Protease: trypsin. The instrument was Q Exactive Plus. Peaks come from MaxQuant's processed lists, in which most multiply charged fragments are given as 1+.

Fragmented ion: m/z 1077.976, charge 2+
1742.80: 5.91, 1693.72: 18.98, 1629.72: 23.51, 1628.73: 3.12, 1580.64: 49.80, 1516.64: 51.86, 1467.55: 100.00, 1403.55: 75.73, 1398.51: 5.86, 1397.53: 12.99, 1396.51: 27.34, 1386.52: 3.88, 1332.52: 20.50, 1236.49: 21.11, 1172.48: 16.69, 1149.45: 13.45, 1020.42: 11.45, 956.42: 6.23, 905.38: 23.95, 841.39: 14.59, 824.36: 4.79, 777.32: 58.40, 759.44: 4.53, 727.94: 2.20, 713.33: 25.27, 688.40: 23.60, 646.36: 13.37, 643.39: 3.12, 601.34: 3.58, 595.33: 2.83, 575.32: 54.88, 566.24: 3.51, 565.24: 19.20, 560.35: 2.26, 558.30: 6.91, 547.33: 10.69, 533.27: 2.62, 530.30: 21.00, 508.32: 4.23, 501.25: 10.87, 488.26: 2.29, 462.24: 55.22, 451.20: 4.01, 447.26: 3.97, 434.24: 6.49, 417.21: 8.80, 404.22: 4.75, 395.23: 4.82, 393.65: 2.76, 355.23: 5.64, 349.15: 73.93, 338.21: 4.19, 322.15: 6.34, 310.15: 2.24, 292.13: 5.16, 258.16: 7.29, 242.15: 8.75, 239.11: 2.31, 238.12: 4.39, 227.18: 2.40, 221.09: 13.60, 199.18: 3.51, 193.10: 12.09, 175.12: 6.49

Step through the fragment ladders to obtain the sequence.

The precursor is at m/z 1077.976, its charge is 2+, and its neutral mass is 2153.937 Da.

y ladder, starting at 19.018 for water plus a proton, read from the C-terminus:
y1 175.12: +156.10 = R
y2 322.15: +147.03 = M(+15.99)
y3 451.20: +129.05 = E
y4 565.24: +114.04 = N
y6 777.32: +212.08 = a gap (could be D + P, in either order)
y7 905.38: +128.06 = Q
y8 1020.42: +115.04 = D
y9 1149.45: +129.03 = E
y10 1236.49: +87.04 = S
y11 1396.51: +160.02 = C(+57.02)
y12 1467.55: +71.04 = A
y13 1580.64: +113.09 = L/I
y14 1693.72: +113.08 = L/I
Last y ion to whole peptide (MH+): 461.22 = an unread stretch

From a start of one proton (1.007), the b ions read from the N-terminal end:
b2 221.09: +220.08 = a gap (could be G + Y, in either order)
b3 349.15: +128.06 = Q
b4 462.24: +113.09 = L/I
b5 575.32: +113.08 = L/I
b6 688.40: +113.08 = L/I
b7 759.44: +71.04 = A

Result: [220.08]QLLLAC(cam)SEDQ[212.08]NEM(ox)R, incomplete where a mass is shown. Mass does not tell L from I, so L stands for either.

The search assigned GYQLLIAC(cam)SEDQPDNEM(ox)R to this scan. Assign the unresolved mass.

- GY: calculated 220.085, observed 220.08
- PD: calculated 212.080, observed 212.08
Total: 2153.936 Da calculated, 2153.937 Da from the precursor.

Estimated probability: 99%
Assignments: 175.12 -> y1; 193.10 -> a2; 199.18 -> LL-CO internal; 221.09 -> b2; 227.18 -> LL internal; 242.15 -> QL internal; 258.16 -> y2-CH4SO; 292.13 -> YQ internal; 322.15 -> y2; 349.15 -> b3; 355.23 -> QLL internal; 434.24 -> a4; 451.20 -> y3; 462.24 -> b4; 501.25 -> y4-CH4SO; 547.33 -> a5; 558.30 -> b5-NH3; 565.24 -> y4; 575.32 -> b5; 688.40 -> b6; 713.33 -> y6-CH4SO; 759.44 -> b7; 777.32 -> y6; 841.39 -> y7-CH4SO; 905.38 -> y7; 1020.42 -> y8; 1149.45 -> y9; 1172.48 -> y10-CH4SO; 1236.49 -> y10; 1332.52 -> y11-CH4SO; 1396.51 -> y11; 1403.55 -> y12-CH4SO; 1467.55 -> y12; 1516.64 -> y13-CH4SO; 1580.64 -> y13; 1629.72 -> y14-CH4SO; 1693.72 -> y14; 1742.80 -> y15-CH4SO